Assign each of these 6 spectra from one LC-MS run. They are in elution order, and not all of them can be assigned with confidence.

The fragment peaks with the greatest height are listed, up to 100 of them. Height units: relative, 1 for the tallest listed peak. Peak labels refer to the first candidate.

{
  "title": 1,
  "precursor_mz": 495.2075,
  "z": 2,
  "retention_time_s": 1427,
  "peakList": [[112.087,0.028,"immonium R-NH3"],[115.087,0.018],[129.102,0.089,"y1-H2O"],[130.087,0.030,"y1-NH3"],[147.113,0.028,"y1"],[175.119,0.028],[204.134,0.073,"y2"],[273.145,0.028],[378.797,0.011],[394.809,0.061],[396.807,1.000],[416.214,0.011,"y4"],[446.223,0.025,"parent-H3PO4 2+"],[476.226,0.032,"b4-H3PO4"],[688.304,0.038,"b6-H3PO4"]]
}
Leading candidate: RSYS[Phospho]PDGK
ID confidence: 0.65
Could also be: RS[Phospho]YSPDGK (0.25)

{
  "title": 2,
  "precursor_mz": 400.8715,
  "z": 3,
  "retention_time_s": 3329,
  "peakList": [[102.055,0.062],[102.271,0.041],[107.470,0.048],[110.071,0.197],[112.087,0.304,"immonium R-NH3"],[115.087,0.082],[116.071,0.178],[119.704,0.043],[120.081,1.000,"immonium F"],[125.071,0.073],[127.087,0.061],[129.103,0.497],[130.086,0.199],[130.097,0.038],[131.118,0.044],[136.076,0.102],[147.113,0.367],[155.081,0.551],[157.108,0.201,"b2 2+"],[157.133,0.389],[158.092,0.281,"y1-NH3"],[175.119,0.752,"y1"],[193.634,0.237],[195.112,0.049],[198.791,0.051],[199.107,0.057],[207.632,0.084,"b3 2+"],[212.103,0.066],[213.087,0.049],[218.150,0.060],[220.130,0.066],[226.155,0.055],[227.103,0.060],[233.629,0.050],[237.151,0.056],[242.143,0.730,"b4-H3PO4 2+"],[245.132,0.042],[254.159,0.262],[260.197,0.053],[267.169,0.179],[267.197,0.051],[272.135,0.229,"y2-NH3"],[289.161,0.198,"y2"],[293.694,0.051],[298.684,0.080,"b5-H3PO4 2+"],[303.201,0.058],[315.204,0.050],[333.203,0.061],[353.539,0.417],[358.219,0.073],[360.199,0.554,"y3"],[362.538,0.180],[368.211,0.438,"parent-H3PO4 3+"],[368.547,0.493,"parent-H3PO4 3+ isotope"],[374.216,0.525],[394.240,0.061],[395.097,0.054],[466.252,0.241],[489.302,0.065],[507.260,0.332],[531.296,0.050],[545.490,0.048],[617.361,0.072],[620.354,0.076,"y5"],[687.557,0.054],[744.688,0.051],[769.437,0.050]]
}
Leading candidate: RRTS[Phospho]LFANR
ID confidence: 0.85
Could also be: RRT[Phospho]SLFANR (0.15)
Theoretical neutral mass: 1199.5925 Da
Precursor mass error: +0.2 ppm

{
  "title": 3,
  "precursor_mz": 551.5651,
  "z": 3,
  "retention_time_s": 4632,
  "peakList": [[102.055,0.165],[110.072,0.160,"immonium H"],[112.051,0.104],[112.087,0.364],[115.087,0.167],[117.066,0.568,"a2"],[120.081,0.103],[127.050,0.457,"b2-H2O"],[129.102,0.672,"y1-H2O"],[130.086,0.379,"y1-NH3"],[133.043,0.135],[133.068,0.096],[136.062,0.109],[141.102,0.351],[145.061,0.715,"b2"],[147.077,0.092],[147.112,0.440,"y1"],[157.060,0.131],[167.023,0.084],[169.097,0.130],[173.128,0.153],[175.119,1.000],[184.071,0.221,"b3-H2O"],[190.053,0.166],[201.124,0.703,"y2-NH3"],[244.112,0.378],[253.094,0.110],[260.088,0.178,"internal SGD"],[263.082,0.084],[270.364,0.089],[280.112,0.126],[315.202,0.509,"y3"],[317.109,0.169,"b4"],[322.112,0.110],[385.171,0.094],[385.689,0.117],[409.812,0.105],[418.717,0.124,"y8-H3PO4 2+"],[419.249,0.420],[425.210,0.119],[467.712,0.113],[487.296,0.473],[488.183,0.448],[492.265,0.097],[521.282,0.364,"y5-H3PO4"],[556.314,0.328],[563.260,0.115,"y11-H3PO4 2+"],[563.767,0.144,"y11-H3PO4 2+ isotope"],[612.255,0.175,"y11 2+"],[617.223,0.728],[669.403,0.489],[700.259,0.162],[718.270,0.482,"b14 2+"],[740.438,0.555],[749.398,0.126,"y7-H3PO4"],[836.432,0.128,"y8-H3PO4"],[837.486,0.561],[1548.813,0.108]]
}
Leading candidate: GSGDISSDSIDHS[Phospho]PAK
ID confidence: 0.98
Theoretical neutral mass: 1651.6727 Da
Precursor mass error: +0.5 ppm

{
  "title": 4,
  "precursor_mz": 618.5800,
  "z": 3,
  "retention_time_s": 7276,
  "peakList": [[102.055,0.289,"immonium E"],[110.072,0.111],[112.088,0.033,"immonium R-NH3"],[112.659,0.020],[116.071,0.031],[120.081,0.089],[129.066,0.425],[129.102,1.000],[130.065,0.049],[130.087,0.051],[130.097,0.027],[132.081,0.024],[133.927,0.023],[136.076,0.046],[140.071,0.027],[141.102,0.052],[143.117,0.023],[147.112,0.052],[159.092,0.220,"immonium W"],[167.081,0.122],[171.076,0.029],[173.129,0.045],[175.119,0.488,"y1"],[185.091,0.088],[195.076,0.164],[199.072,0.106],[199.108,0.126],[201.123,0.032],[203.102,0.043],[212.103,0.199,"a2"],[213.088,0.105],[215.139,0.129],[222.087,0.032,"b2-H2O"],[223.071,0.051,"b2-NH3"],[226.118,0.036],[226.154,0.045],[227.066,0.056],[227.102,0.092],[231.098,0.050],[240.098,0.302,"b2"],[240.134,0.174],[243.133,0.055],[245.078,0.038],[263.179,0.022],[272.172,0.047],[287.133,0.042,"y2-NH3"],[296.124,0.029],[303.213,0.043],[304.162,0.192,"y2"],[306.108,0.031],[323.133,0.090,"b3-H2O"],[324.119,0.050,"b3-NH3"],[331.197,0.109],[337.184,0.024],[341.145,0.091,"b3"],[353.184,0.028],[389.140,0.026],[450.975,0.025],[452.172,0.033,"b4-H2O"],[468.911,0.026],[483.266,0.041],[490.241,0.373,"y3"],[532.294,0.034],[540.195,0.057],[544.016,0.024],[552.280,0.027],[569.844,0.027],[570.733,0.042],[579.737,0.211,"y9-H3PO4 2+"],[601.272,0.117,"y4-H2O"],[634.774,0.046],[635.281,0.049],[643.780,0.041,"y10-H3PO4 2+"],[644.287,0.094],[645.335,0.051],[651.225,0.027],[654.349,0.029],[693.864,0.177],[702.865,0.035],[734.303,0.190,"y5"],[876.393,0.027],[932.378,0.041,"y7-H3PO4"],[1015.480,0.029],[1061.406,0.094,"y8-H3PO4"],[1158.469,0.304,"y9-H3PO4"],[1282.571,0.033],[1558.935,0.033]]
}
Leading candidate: [Gln->pyro-Glu]-QQTEKPES[Phospho]EDEWER
ID confidence: 0.99
Theoretical neutral mass: 1852.7153 Da
Precursor mass error: +1.6 ppm

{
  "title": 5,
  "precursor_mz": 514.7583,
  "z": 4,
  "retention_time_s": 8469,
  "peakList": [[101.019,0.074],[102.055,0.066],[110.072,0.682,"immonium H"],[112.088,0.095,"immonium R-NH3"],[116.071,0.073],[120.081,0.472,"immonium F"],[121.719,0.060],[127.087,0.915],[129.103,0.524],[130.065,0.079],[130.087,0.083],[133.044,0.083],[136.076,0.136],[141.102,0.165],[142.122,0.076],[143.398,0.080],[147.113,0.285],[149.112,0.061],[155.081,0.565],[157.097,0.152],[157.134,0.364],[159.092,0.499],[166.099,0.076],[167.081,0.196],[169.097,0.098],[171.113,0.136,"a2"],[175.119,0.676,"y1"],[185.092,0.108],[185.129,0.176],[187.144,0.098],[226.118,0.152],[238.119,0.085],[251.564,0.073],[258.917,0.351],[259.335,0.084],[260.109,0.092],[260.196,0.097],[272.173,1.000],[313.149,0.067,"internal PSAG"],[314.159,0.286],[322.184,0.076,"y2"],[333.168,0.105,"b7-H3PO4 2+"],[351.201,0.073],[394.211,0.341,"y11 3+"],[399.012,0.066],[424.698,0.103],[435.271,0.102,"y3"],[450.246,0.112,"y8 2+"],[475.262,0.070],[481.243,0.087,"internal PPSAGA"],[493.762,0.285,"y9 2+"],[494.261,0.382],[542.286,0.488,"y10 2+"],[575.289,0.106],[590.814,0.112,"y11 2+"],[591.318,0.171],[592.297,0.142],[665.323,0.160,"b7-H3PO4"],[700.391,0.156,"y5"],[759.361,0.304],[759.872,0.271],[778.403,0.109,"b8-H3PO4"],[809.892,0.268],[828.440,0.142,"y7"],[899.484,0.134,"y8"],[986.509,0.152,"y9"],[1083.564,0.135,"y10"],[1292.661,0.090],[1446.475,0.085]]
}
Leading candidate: TPKDS[Phospho]PGIPPSAGAHQLFR
ID confidence: 0.80
Could also be: T[Phospho]PKDSPGIPPSAGAHQLFR (0.15)

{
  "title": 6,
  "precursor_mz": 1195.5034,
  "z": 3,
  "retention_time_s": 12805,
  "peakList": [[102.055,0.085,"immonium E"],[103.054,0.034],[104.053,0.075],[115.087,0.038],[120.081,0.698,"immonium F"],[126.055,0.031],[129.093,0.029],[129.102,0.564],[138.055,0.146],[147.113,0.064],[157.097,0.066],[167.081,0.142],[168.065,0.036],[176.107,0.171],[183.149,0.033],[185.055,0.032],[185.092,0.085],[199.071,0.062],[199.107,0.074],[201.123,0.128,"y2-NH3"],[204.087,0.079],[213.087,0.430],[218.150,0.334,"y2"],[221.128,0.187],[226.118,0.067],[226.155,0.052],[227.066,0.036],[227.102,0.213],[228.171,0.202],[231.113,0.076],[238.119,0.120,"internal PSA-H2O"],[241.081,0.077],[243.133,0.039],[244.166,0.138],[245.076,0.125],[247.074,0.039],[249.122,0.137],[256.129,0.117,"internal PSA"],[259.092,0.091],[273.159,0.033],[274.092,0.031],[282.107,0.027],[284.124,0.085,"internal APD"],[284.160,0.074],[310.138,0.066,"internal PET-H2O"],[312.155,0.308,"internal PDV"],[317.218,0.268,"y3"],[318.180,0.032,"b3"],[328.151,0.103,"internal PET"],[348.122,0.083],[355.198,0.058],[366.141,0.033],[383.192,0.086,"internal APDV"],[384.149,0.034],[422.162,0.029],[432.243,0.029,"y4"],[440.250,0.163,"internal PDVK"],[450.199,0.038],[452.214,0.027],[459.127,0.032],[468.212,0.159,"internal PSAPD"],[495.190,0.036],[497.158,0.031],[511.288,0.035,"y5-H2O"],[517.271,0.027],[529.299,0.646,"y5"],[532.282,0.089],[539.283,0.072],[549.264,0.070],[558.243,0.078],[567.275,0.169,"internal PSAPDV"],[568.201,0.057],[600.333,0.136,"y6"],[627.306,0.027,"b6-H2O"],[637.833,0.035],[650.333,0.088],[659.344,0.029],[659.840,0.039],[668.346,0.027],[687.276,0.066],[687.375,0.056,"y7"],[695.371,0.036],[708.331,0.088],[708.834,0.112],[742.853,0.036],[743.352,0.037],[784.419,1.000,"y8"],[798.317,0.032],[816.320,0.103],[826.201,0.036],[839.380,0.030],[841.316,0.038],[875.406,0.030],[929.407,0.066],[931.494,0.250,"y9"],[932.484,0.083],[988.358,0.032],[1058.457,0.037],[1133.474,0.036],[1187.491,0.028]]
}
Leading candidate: IGFPETT[Phospho]EEELEEIASENS[Phospho]DC[Carbamidomethyl]IFPSAPDVKA
ID confidence: 0.25
Could also be: IGFPET[Phospho]TEEELEEIASENS[Phospho]DC[Carbamidomethyl]IFPSAPDVKA (0.20); IGFPETTEEELEEIAS[Phospho]ENS[Phospho]DC[Carbamidomethyl]IFPSAPDVKA (0.20); IGFPETT[Phospho]EEELEEIAS[Phospho]ENSDC[Carbamidomethyl]IFPSAPDVKA (0.10)

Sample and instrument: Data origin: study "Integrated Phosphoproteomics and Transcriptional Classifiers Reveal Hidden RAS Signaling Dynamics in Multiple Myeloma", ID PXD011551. Sample origin: Homo sapiens. Cells lysed in guanidine HCl, trypsin digested, desalted on C18, phosphopeptides enriched by Fe3+-IMAC; nanoLC 3.5 h gradient on C18, Q Exactive Plus, data-dependent HCD, label-free. The sample: health: multiple myeloma; strain: MM.1S; extract: phosphopeptide enrichment (Fe3+-IMAC). Cleaved with trypsin. Instrument: Q Exactive Plus, HCD.